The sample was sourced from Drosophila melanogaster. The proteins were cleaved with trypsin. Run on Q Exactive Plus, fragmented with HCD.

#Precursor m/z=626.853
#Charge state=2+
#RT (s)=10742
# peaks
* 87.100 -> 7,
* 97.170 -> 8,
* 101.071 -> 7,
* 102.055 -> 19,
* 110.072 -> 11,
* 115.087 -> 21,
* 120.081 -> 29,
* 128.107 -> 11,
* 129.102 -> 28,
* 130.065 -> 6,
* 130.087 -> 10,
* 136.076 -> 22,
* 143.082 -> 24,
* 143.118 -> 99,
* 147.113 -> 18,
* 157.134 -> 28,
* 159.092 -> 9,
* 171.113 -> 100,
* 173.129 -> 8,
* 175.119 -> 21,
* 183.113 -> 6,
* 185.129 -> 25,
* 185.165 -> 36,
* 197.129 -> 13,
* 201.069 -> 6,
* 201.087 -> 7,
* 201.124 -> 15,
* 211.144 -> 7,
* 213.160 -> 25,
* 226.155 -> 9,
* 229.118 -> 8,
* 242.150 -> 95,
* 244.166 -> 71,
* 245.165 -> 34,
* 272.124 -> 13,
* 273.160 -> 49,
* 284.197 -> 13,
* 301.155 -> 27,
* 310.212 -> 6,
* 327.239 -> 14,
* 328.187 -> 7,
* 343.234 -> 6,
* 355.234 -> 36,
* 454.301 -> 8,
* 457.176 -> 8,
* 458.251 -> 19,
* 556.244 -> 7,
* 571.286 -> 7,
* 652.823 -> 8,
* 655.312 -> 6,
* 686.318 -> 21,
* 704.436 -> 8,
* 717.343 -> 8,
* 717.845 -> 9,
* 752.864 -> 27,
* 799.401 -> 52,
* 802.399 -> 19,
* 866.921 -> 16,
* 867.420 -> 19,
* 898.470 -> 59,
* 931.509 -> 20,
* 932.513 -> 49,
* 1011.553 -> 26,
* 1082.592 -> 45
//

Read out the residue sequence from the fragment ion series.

Given a precursor m/z of 626.853 and a charge of 2+, the neutral mass equals 1251.691 Da.

Stepping through the y ions from the C-terminus, beginning from water plus a proton (19.018):
y1 147.113: +128.095 = K
y2 244.166: +97.053 = P
y3 343.234: +99.068 = V
y4 571.286: +228.052 = C(+125.05)
y5 686.318: +115.032 = D
y6 799.401: +113.083 = L/I
y7 898.470: +99.069 = V
y8 1011.553: +113.083 = L/I
y9 1082.592: +71.039 = A
Delta mass, final y ion to intact peptide (MH+): 170.11 = possibly A + V, or G + L/I

Reading the b ions from the N-terminus, with a proton (1.007) as the start:
b2 171.113: +170.106 = possibly A + V, or G + L/I
b3 242.150: +71.037 = A
b4 355.234: +113.084 = L/I
b5 454.301: +99.067 = V

That gives <gap 170.106>ALVLDC[Nethylmaleimide]VPK; these steps do not settle the rest. Mass does not tell L from I, so L stands for either.

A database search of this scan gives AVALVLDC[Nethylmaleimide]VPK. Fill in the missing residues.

The gap of 170.106 is AV, calculated 170.106.
Calculated mass 1251.690 Da; observed 1251.691 Da.

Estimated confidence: confident
Peaks accounted for: 171.11 b2, 143.12 a2, 242.15 b3, 244.17 y2, 898.47 y7, 799.40 y6, 1082.59 y9, 355.23 b4, 185.17 internal LV-CO, 129.10 y1-H2O, 157.13 internal AL-CO, 1011.55 y8, 213.16 internal LV, 185.13 internal AL, 686.32 y5, 147.11 y1, 201.12 internal LD-CO, 327.24 a4, 284.20 internal VAL, 197.13 internal VP, 130.09 y1-NH3, 226.16 y2-H2O, 229.12 internal LD, 454.30 b5, 457.18 internal LDC[Nethylmaleimide], 556.24 internal VLDC[Nethylmaleimide], 571.29 y4, 328.19 internal VLD, 343.23 y3